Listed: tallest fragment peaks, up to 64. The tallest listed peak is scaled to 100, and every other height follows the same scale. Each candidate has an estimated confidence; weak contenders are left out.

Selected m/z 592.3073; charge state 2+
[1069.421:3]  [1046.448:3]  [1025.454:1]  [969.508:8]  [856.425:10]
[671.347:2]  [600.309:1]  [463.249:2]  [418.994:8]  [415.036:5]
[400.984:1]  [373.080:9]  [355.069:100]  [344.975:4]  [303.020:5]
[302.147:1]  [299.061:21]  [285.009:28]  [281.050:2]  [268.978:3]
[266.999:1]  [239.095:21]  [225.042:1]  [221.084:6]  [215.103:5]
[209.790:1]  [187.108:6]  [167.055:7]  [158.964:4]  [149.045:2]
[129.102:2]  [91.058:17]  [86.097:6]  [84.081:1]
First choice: DVIGQAHTGTGK (probable)
Modifications: none | Chemical formula: C49H82N16O18 | Precursor mass error: +0.6 ppm | Intensity explained: 14%
Interpreted peaks: {"y5": 463.249, "y6": 600.309, "y7": 671.347, "y9": 856.425, "y10": 969.508, "b2": 215.103, "y1-H2O": 129.102, "a2": 187.108, "immonium K-NH3": 84.081, "immonium L/I": 86.097}

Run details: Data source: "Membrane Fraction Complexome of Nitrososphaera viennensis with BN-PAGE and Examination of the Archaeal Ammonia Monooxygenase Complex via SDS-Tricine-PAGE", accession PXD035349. Biological source: Nitrososphaera viennensis EN76. Sample details: strain: EN76; material: membrane fraction; medium: freshwater medium with ammonium chloride and pyruvate; setting: continuous bioreactor culture; extract: n-dodecyl-beta-D-maltoside solubilised membrane proteins, gel bands. The proteins had been digested by trypsin. Data acquired on Q Exactive HF. Processing: isotope clusters collapsed and converted to charge 1; other peaks left as measured.